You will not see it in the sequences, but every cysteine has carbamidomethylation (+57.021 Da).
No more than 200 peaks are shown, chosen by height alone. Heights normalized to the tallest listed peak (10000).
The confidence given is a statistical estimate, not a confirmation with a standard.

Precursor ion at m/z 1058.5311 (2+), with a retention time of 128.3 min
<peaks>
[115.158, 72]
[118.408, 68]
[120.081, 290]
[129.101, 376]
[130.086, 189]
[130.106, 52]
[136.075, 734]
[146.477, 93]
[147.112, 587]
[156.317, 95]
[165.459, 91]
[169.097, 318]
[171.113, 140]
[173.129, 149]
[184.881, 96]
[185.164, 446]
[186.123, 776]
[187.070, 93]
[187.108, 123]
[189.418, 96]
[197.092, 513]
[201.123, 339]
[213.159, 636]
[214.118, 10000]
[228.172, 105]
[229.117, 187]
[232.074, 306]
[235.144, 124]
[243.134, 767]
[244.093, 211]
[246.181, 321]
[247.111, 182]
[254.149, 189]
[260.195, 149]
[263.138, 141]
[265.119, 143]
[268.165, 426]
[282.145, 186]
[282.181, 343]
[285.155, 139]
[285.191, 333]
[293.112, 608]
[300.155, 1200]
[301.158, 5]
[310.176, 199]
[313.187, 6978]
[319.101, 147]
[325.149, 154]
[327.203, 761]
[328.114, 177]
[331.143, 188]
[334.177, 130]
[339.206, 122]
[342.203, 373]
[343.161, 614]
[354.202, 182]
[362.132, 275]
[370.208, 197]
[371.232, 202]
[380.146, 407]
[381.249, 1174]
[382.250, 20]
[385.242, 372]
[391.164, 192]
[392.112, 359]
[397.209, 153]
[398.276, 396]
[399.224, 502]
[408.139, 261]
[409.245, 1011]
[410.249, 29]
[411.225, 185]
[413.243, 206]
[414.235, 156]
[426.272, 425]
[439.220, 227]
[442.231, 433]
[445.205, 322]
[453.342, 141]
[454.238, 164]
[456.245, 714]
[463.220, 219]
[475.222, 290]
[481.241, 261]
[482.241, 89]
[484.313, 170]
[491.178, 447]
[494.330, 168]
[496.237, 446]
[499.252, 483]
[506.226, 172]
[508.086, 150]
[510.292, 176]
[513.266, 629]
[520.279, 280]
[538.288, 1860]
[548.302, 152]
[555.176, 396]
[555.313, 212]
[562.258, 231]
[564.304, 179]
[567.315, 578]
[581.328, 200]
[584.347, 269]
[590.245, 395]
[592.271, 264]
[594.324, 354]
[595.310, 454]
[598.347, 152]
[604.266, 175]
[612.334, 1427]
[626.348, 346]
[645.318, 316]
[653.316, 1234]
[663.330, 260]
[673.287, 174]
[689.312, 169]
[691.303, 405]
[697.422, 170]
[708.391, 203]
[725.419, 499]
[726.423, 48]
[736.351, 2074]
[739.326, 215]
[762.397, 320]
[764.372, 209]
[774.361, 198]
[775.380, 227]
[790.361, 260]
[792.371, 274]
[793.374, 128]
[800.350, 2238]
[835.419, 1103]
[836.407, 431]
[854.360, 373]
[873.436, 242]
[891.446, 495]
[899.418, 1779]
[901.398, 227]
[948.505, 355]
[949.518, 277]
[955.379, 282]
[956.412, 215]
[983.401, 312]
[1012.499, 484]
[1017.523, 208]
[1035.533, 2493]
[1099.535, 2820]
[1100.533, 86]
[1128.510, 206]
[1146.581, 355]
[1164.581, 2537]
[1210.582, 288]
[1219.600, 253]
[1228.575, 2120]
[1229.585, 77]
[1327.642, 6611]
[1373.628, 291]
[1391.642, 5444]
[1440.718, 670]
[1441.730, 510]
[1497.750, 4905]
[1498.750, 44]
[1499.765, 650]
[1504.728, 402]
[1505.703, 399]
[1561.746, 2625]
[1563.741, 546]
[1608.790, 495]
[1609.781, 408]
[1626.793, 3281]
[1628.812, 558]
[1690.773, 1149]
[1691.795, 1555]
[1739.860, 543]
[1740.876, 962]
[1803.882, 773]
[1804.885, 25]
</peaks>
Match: VNVIEGIYESLVM[+15.9949]DEYVK (prob. 99%)
Modifications: oxidation on M13; Elemental formula: C95H150N20O32S; Mass error: +1.5 ppm; Matched intensity: 75%; Bonds covered: 16 of 17
Assignments: y1-H2O (129.101) | y1-NH3 (130.086) | y1-H2O iso1 (130.106) | Imm-Y (136.075) | y1 (147.112) | internal-GI (171.113) | internal-SL-CO (173.129) | internal-VI-CO (185.164) | a2 (186.123) | internal-EG (187.070) | b2-NH3 (197.092) | internal-SL (201.123) | internal-VI (213.159) | b2 (214.118) | y2-H2O (228.172) | internal-YV-CO (235.144) | internal-IE (243.134) | y2 (246.181) | internal-VM[+15.9949] (247.111) | internal-YV (263.138) | internal-YE-CO (265.119) | internal-IEG-H2O (282.145) | a3 (285.191) | internal-YE (293.112) | internal-IEG (300.155) | internal-IEG iso1 (301.158) | b3 (313.187) | internal-NVI (327.203) | internal-GIY (334.177) | internal-VIE (342.203) | internal-YES-H2O (362.132) | internal-YES (380.146) | internal-M[+15.9949]DE (392.112) | a4 (398.276) | internal-VIEG (399.224) | internal-DEY (408.139) | y3 (409.245) | y3 iso1 (410.249) | internal-IEGI (413.243) | b4 (426.272) | internal-NVIE (456.245) | internal-EGIY (463.220) | internal-LVM[+15.9949]D (475.222) | internal-VM[+15.9949]DE (491.178) | y4-H2O (520.279) | y4 (538.288) | internal-M[+15.9949]DEY (555.176) | b5 (555.313) | b6-H2O (594.324) | b6-NH3 (595.310) | b6 (612.334) | y5 (653.316) | a7 (697.422) | b7-NH3 (708.391) | b7 (725.419) | b7 iso1 (726.423) | y6-CH4SO (736.351) | y6 (800.350) | y7-CH4SO (835.419) | y7 (899.418) | y8-CH4SO (948.505) | y8 (1012.499) | b9 (1017.523) | y9-CH4SO (1035.533) | y9 (1099.535) | y9 iso1 (1100.533) | y10-CH4SO (1164.581) | y10 (1228.575) | y10 iso1 (1229.585) | y11-CH4SO (1327.642) | y11-H2O (1373.628) | y11 (1391.642) | y12-CH4SO (1440.718) | y12-CH4SO iso1 (1441.730) | y13-CH4SO (1497.750) | y13-CH4SO iso1 (1498.750) | y12 (1504.728) | y13 (1561.746) | y14-CH4SO (1626.793) | y14 (1690.773) | y15 (1803.882) | y15 iso1 (1804.885)

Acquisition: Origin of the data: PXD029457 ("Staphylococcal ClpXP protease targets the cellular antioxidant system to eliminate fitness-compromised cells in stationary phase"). Sample organism: Staphylococcus aureus. The protein sample was treated with trypsin for digestion. The instrument used was Orbitrap Fusion Lumos.